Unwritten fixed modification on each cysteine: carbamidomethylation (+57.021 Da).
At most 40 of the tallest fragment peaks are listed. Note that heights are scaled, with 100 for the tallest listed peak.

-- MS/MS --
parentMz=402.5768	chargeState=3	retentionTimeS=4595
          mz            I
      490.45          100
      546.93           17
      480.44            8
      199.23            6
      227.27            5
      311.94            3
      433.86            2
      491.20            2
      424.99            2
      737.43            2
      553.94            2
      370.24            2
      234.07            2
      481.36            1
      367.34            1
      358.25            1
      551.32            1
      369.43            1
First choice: LLLEDAYIKK (99%)
Theoretical neutral mass: 1204.7067 Da | Matched intensity: 87% | From protein: Acetyl-CoA carboxylase, isoform A (Acc, A1Z784) | Species: Drosophila melanogaster | Precursor neutral mass: 1204.709 Da
Peak annotations: a2 (199.23) | b2 (227.27) | y5(2+) (311.94) | y7-18(2+) (424.99) | y7(2+) (433.86) | y8(2+) (490.45) | y9(2+) (546.93) | y6 (737.43)

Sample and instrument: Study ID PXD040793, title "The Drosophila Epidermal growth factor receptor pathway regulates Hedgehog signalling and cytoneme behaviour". Species of origin: Drosophila melanogaster. Experimental condition: material: whole larvae; genotype: act-Gal4, Gal80ts > UAS-Ihog-RFP; treatment: RFP-Trap pull-down of Ihog-RFP; time: 18 h transgene expression; extract: RFP-Trap immunoprecipitate. Digestion of the proteins employed trypsin. MS/MS on LTQ Orbitrap Velos, fragmentation by CID. Fragments were measured at unit resolution, so match them within 0.5 m/z.